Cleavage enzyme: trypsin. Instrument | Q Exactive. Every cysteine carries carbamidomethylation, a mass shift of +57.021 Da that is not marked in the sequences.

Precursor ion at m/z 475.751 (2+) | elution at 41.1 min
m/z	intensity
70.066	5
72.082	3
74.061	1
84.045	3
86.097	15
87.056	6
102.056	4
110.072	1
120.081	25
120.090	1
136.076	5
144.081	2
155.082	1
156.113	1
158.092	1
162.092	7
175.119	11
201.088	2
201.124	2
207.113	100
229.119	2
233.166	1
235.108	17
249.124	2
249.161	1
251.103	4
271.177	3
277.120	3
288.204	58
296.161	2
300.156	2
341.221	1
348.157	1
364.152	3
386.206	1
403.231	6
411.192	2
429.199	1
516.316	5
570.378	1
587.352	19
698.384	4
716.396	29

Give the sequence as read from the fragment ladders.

With a charge of 2+, the precursor at m/z 475.751 amounts to 949.487 Da as a neutral molecule.

From a start of water plus a proton (19.018), the y ions read from the C-terminal end:
y1 175.119: +156.101 = R
y2 288.204: +113.085 = L/I
y3 403.231: +115.027 = D
y4 516.316: +113.085 = L/I
y5 587.352: +71.036 = A
y6 716.396: +129.044 = E
Step from the final y ion to the whole peptide (MH+): 234.10 = a gap, perhaps A + Y, or F + S, or H + P

b ladder (N-terminus first), start = proton (1.007):
b2 235.108: +234.101 = a gap, perhaps A + Y, or F + S, or H + P
b3 364.152: +129.044 = E

These singly charged ions give only part of the sequence: <234.101>EALDLR. Any L could be I.

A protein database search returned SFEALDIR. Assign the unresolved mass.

234.101: SF, 234.100 by calculation
The whole peptide comes to 949.487 Da, against 949.487 measured.

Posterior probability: 99%
Identified fragments:
* 84.045 = Imm-E-H2O
* 86.097 = Imm-L/I
* 102.056 = Imm-E
* 120.081 = Imm-F
* 158.092 = y1-NH3+
* 175.119 = y1+
* 201.088 = internal EA
* 201.124 = internal LD-CO
* 207.113 = a2+
* 229.119 = internal LD
* 235.108 = b2+
* 249.124 = internal FE-CO
* 271.177 = y2-NH3+
* 277.120 = internal FE
* 288.204 = y2+
* 300.156 = internal ALD
* 348.157 = internal FEA
* 364.152 = b3+
* 386.206 = y3-NH3+
* 403.231 = y3+
* 429.199 = internal EALD
* 516.316 = y4+
* 587.352 = y5+
* 698.384 = y6-H2O+
* 716.396 = y6+